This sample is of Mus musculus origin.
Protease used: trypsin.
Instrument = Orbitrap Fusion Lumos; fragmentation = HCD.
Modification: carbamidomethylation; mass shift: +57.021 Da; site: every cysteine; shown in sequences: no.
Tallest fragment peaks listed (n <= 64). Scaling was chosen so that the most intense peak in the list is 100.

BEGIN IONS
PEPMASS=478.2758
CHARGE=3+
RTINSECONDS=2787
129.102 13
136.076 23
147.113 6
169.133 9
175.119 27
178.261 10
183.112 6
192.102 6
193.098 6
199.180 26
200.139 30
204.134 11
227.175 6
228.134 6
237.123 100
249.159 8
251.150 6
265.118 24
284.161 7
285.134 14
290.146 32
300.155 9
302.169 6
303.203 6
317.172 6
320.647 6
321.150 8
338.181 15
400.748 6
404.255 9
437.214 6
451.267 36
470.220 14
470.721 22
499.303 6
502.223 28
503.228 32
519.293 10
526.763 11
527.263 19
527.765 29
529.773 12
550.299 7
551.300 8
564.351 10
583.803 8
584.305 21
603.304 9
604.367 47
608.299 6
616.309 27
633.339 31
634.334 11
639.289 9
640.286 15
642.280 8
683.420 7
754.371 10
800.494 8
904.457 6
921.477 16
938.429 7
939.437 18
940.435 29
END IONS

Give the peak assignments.
m/z 147.113: y1 +K
m/z 204.134: y2 +G
m/z 303.203: y3 +V
m/z 404.255: y4 +T
m/z 604.367: y6 +SL
m/z 800.494: y8 +PV
m/z 400.748: y8^2
m/z 519.293: b4
m/z 633.339: b5 +N
m/z 317.172: b5^2
m/z 129.102: y1-H2O
m/z 616.309: b5-NH3
m/z 136.076: Y immonium

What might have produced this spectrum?
KYNINPVSLTVGK
Confidence: 99%

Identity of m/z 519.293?
m/z: 519.293 | Ion: b4 | Description: the first 4 residues (KYNI), charge 1+

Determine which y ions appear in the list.
y1, y2, y3, y4, y6 and y8.